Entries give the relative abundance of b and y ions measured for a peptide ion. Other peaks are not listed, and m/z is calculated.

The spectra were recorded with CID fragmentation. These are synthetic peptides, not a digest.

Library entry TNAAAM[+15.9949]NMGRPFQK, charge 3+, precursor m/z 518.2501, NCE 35
138.089 [1] <y2^2+>
147.113 [2] <y1>
211.624 [1] <y3^2+>
216.098 [108] <b2>
260.150 [2] <y4^2+>
275.171 [6] <y2>
287.135 [62] <b3>
338.200 [3] <y5^2+>
358.172 [22] <b4>
366.711 [7] <y6^2+>
422.240 [2] <y3>
429.209 [7] <b5>
432.231 [17] <y7^2+>
489.253 [37] <y8^2+>
517.729 [1] <b10^2+>
519.293 [1] <y4>
562.771 [158] <y9^2+>
566.255 [23] <b11^2+>
576.245 [4] <b6>
598.289 [394] <y10^2+>
633.808 [472] <y11^2+>
639.790 [15] <b12^2+>
669.326 [999] <y12^2+>
675.394 [9] <y5>
703.819 [9] <b13^2+>
726.348 [58] <y13^2+>
732.415 [24] <y6>
821.328 [3] <b8>
863.456 [2] <y7>
878.349 [4] <b9>
977.499 [2] <y8>
1034.451 [1] <b10>

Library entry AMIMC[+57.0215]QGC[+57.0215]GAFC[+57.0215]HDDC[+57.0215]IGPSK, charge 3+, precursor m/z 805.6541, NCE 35
251.155 [3] <y5^2+>
316.169 [150] <b3>
331.171 [16] <y6^2+>
331.198 [16] <y3>
388.219 [32] <y4>
446.197 [5] <y8^2+>
447.209 [47] <b4>
501.303 [23] <y5>
594.742 [24] <y10^2+>
607.240 [58] <b5>
661.334 [52] <y6>
668.276 [151] <y11^2+>
703.795 [34] <y12^2+>
732.306 [186] <y13^2+>
735.299 [89] <b6>
762.787 [55] <b13^2+>
776.361 [54] <y7>
792.320 [33] <b7>
812.321 [22] <y14^2+>
820.301 [14] <b14^2+>
840.832 [498] <y15^2+>
877.814 [29] <b15^2+>
891.388 [26] <y8>
904.861 [210] <y16^2+>
952.351 [65] <b8>
957.830 [12] <b16^2+>
984.876 [999] <y17^2+>
1009.372 [23] <b9>
1014.372 [32] <b17^2+>
1028.447 [26] <y9>
1042.882 [43] <b18^2+>
1080.409 [53] <b10>
1091.409 [21] <b19^2+>
1172.459 [10] <y20^2+>
1188.477 [5] <y10>
1227.478 [23] <b11>
1335.546 [12] <y11>
1406.583 [5] <y12>
1463.604 [11] <y13>
1639.594 [3] <b14>
1754.621 [1] <b15>

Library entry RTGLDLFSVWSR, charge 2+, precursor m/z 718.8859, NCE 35
258.156 [13] <b2>
262.151 [8] <y2>
315.178 [5] <b3>
391.203 [1] <y6^2+>
402.224 [4] <b7^2+>
428.262 [34] <b4>
445.740 [25] <b8^2+>
448.230 [22] <y3>
495.274 [2] <b9^2+>
505.259 [1] <y8^2+>
543.289 [859] <b5>
547.299 [20] <y4>
561.801 [2] <y9^2+>
588.314 [26] <b10^2+>
590.311 [1] <y10^2+>
631.830 [9] <b11^2+>
634.331 [53] <y5>
656.373 [44] <b6>
781.399 [45] <y6>
803.441 [46] <b7>
890.473 [53] <b8>
894.483 [999] <y7>
989.541 [176] <b9>
1009.510 [53] <y8>
1122.594 [14] <y9>
1175.621 [62] <b10>
1179.616 [51] <y10>
1262.653 [76] <b11>
1280.663 [120] <y11>

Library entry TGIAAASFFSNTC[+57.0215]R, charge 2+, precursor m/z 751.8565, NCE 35
272.160 [59] <b3>
335.150 [100] <y2>
343.198 [65] <b4>
414.235 [140] <b5>
436.197 [214] <y3>
466.208 [34] <y7^2+>
485.272 [209] <b6>
545.243 [23] <y9^2+>
550.240 [390] <y4>
572.304 [128] <b7>
616.280 [148] <y11^2+>
637.272 [754] <y5>
672.822 [44] <y12^2+>
701.333 [306] <y13^2+>
719.372 [265] <b8>
784.341 [913] <y6>
866.441 [259] <b9>
931.409 [577] <y7>
953.473 [165] <b10>
1018.441 [999] <y8>
1067.516 [100] <b11>
1089.478 [698] <y9>
1160.515 [333] <y10>
1168.563 [96] <b12>
1231.552 [168] <y11>
1328.594 [59] <b13>
1344.636 [1] <y12>

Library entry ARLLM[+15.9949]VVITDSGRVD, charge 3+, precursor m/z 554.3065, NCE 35
171.118 [7] <b3^2+>
195.111 [1] <y3^2+>
228.146 [13] <b2>
233.113 [62] <y2>
267.138 [12] <y5^2+>
301.178 [21] <b5^2+>
341.230 [29] <b3>
350.712 [141] <b6^2+>
375.175 [196] <y7^2+>
389.214 [52] <y3>
400.247 [510] <b7^2+>
431.717 [252] <y8^2+>
446.236 [360] <y4>
454.314 [52] <b4>
456.789 [518] <b8^2+>
481.251 [75] <y9^2+>
507.312 [698] <b9^2+>
533.268 [517] <y5>
564.826 [155] <b10^2+>
601.349 [52] <b5>
604.303 [24] <y11^2+>
608.342 [664] <b11^2+>
636.853 [39] <b12^2+>
648.295 [460] <y6>
700.417 [190] <b6>
714.903 [492] <b13^2+>
717.387 [40] <y13^2+>
749.342 [445] <y7>
764.437 [999] <b14^2+>
795.438 [23] <y14^2+>
799.486 [337] <b7>
862.427 [380] <y8>
912.570 [152] <b8>
961.495 [21] <y9>
1013.618 [6] <b9>
1060.563 [4] <y10>
1128.645 [3] <b10>
1207.599 [1] <y11>

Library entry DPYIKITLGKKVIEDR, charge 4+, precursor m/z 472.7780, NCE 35
175.119 [11] <y1>
210.098 [1] <y3^2+>
213.087 [9] <b2>
266.640 [3] <y4^2+>
290.146 [11] <y2>
296.515 [1] <y7^3+>
309.168 [1] <b5^2+>
315.522 [5] <y8^3+>
316.174 [5] <y5^2+>
353.217 [11] <y9^3+>
365.710 [1] <b6^2+>
376.150 [16] <b3>
377.225 [4] <b10^3+>
380.222 [10] <y6^2+>
386.900 [24] <y10^3+>
416.234 [7] <b7^2+>
419.188 [15] <y3>
419.924 [106] <b11^3+>
424.594 [20] <y11^3+>
444.269 [999] <y7^2+>
452.947 [8] <b12^3+>
467.293 [1] <y12^3+>
472.776 [1] <b8^2+>
472.780 [1] <y8^2+>
489.234 [8] <b4>
490.641 [6] <b13^3+>
501.287 [2] <b9^2+>
504.987 [82] <y13^3+>
529.322 [30] <y9^2+>
532.273 [37] <y4>
533.655 [13] <b14^3+>
559.342 [296] <y14^3+>
565.334 [1] <b10^2+>
571.998 [9] <b15^3+>
579.846 [26] <y10^2+>
591.693 [14] <y15^3+>
617.329 [4] <b5>
629.382 [9] <b11^2+>
631.341 [19] <y5>
636.388 [30] <y11^2+>
678.916 [1] <b12^2+>
700.435 [22] <y12^2+>
730.413 [4] <b6>
735.458 [1] <b13^2+>
756.977 [3] <y13^2+>
759.436 [9] <y6>
831.461 [3] <b7>
838.509 [1] <y14^2+>
857.493 [1] <b15^2+>
887.531 [1] <y7>
944.545 [1] <b8>
944.552 [1] <y8>
1057.636 [1] <y9>
1129.662 [1] <b10>

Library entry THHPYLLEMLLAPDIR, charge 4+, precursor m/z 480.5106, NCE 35
158.413 [1] <b4^3+>
175.119 [4] <y1>
202.119 [1] <y3^2+>
212.768 [13] <b5^3+>
237.116 [1] <b4^2+>
239.114 [2] <b2>
250.462 [269] <b6^3+>
250.645 [269] <y4^2+>
286.164 [138] <y5^2+>
288.157 [87] <b7^3+>
288.203 [87] <y2>
318.648 [4] <b5^2+>
331.171 [12] <b8^3+>
342.706 [106] <y6^2+>
375.190 [6] <b6^2+>
376.173 [8] <b3>
399.248 [20] <y7^2+>
403.230 [44] <y3>
431.732 [4] <b7^2+>
464.768 [45] <y8^2+>
473.226 [4] <b4>
473.920 [32] <b12^3+>
496.253 [36] <b8^2+>
500.283 [828] <y4>
506.271 [2] <b13^3+>
544.613 [9] <b14^3+>
561.774 [159] <b9^2+>
571.320 [228] <y5>
582.308 [3] <b15^3+>
585.831 [4] <y10^2+>
606.663 [10] <y15^3+>
618.316 [808] <b10^2+>
636.289 [2] <b5>
642.373 [5] <y11^2+>
674.858 [999] <b11^2+>
684.404 [116] <y6>
710.376 [306] <b12^2+>
749.373 [2] <b6>
772.431 [1] <y13^2+>
797.488 [3] <y7>
816.416 [1] <b14^2+>
840.961 [1] <y14^2+>
862.457 [1] <b7>
872.958 [1] <b15^2+>
991.500 [3] <b8>
1122.540 [3] <b9>

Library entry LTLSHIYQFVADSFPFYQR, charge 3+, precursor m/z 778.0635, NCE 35
303.178 [19] <y2>
307.158 [2] <y4^2+>
328.223 [10] <b3>
333.203 [4] <b6^2+>
355.685 [20] <y5^2+>
415.255 [18] <b4>
466.241 [33] <y3>
478.764 [34] <b8^2+>
530.248 [19] <y8^2+>
552.298 [128] <b9^2+>
552.314 [128] <b5>
565.767 [38] <y9^2+>
613.309 [75] <y4>
615.301 [63] <y10^2+>
637.351 [228] <b11^2+>
665.398 [197] <b6>
694.864 [282] <b12^2+>
710.362 [999] <y5>
738.380 [684] <b13^2+>
752.865 [99] <y12^2+>
828.461 [55] <b7>
834.396 [46] <y13^2+>
857.430 [148] <y6>
890.938 [14] <y14^2+>
933.975 [96] <b16^2+>
944.462 [91] <y7>
956.520 [102] <b8>
959.468 [37] <y15^2+>
1002.984 [39] <y16^2+>
1015.507 [56] <b17^2+>
1059.489 [292] <y8>
1059.526 [292] <y17^2+>
1079.536 [134] <b18^2+>
1103.588 [111] <b9>
1110.050 [13] <y18^2+>
1130.526 [85] <y9>
1202.657 [90] <b10>
1229.595 [11] <y10>
1273.694 [47] <b11>
1376.663 [3] <y11>
1388.721 [6] <b12>
1475.753 [15] <b13>
1622.821 [19] <b14>

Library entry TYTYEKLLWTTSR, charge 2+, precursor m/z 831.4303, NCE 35
262.151 [24] <y2>
265.118 [69] <b2>
363.199 [60] <y3>
366.166 [50] <b3>
382.208 [3] <y6^2+>
393.687 [2] <b6^2+>
450.229 [15] <b7^2+>
464.246 [319] <y4>
502.798 [68] <y8^2+>
529.229 [18] <b4>
567.319 [29] <y9^2+>
648.851 [182] <y10^2+>
650.326 [890] <y5>
650.335 [890] <b10^2+>
658.272 [102] <b5>
699.375 [760] <y11^2+>
744.374 [13] <b12^2+>
763.410 [970] <y6>
780.906 [90] <y12^2+>
786.367 [79] <b6>
876.494 [999] <y7>
899.451 [395] <b7>
1004.589 [617] <y8>
1012.535 [365] <b8>
1133.631 [410] <y9>
1198.614 [171] <b9>
1296.695 [203] <y10>
1299.662 [47] <b10>
1397.742 [173] <y11>
1400.710 [23] <b11>
1487.742 [14] <b12>
1560.806 [1] <y12>

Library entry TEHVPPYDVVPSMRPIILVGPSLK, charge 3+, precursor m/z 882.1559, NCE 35
251.155 [2] <y5^2+>
260.197 [6] <y2>
331.169 [2] <b6^2+>
347.229 [1] <y3>
368.156 [605] <b3>
413.773 [22] <y8^2+>
444.282 [8] <y4>
467.225 [999] <b4>
470.214 [13] <b8^2+>
470.315 [13] <y9^2+>
501.303 [42] <y5>
564.278 [23] <b5>
569.282 [4] <b10^2+>
596.892 [6] <y11^2+>
600.372 [19] <y6>
617.809 [5] <b11^2+>
661.325 [4] <b12^2+>
661.330 [4] <b6>
705.929 [5] <y13^2+>
713.456 [21] <y7>
726.845 [648] <b13^2+>
803.989 [21] <y15^2+>
804.896 [49] <b14^2+>
824.394 [14] <b7>
826.540 [99] <y8>
853.422 [158] <b15^2+>
853.523 [158] <y16^2+>
909.964 [103] <b16^2+>
911.037 [77] <y17^2+>
939.421 [59] <b8>
939.624 [59] <y9>
966.506 [9] <b17^2+>
1023.048 [22] <b18^2+>
1036.677 [26] <y10>
1038.489 [22] <b9>
1041.095 [257] <y19^2+>
1072.582 [71] <b19^2+>
1101.093 [36] <b20^2+>
1137.557 [47] <b10>
1139.156 [681] <y21^2+>
1149.619 [4] <b21^2+>
1192.778 [15] <y11>
1193.135 [15] <b22^2+>
1207.685 [65] <y22^2+>
1234.610 [1] <b11>
1249.677 [15] <b23^2+>
1323.818 [7] <y12>
1452.683 [1] <b13>
1507.903 [60] <y14>
1606.971 [13] <y15>
1608.784 [6] <b14>
1705.837 [20] <b15>
1706.040 [20] <y16>
1818.921 [3] <b16>
1821.067 [2] <y17>
1984.130 [1] <y18>

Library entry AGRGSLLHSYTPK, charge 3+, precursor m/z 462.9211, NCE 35
129.066 [1] <b2>
143.087 [7] <b3^2+>
147.113 [38] <y1>
171.598 [3] <b4^2+>
173.110 [4] <y3^2+>
215.114 [3] <b5^2+>
244.166 [219] <y2>
271.656 [12] <b6^2+>
285.167 [17] <b3>
298.158 [5] <y5^2+>
328.198 [25] <b7^2+>
342.188 [4] <b4>
345.213 [99] <y3>
366.687 [973] <y6^2+>
396.727 [940] <b8^2+>
423.229 [57] <y7^2+>
429.220 [22] <b5>
440.243 [257] <b9^2+>
508.277 [179] <y4>
521.775 [93] <b10^2+>
523.287 [15] <y9^2+>
542.305 [302] <b6>
551.798 [62] <y10^2+>
572.299 [815] <b11^2+>
595.309 [985] <y5>
620.825 [205] <b12^2+>
629.849 [185] <y11^2+>
655.389 [999] <b7>
658.359 [10] <y12^2+>
732.367 [346] <y6>
792.448 [47] <b8>
845.452 [6] <y7>
879.480 [7] <b9>
1042.543 [9] <b10>
1143.591 [4] <b11>

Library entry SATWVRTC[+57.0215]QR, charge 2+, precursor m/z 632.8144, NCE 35
260.124 [270] <b3>
303.178 [167] <y2>
351.190 [20] <b6^2+>
401.714 [103] <b7^2+>
410.216 [77] <y6^2+>
446.203 [164] <b4>
463.208 [215] <y3>
503.256 [270] <y7^2+>
545.272 [431] <b5>
545.759 [431] <b9^2+>
553.780 [137] <y8^2+>
564.256 [799] <y4>
589.298 [256] <y9^2+>
701.373 [340] <b6>
720.357 [108] <y5>
802.421 [999] <b7>
819.425 [63] <y6>
962.451 [121] <b8>
1005.505 [33] <y7>
1090.510 [530] <b9>
1106.552 [10] <y8>
1177.589 [4] <y9>

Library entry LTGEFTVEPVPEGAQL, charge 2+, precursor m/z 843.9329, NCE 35
260.160 [14] <y2>
272.160 [1] <b3>
331.198 [5] <y3>
388.219 [18] <y4>
401.203 [16] <b4>
517.262 [4] <y5>
548.271 [33] <b5>
614.314 [977] <y6>
649.319 [27] <b6>
713.383 [62] <y7>
748.388 [587] <b7>
810.436 [451] <y8>
877.430 [320] <b8>
939.478 [999] <y9>
974.483 [13] <b9>
1038.547 [41] <y10>
1073.551 [883] <b10>
1139.594 [54] <y11>
1170.604 [5] <b11>
1286.663 [30] <y12>
1299.647 [49] <b12>
1356.668 [13] <b13>
1415.705 [2] <y13>
1427.705 [79] <b14>
1472.727 [1] <y14>
1555.764 [2] <b15>
1573.774 [1] <y15>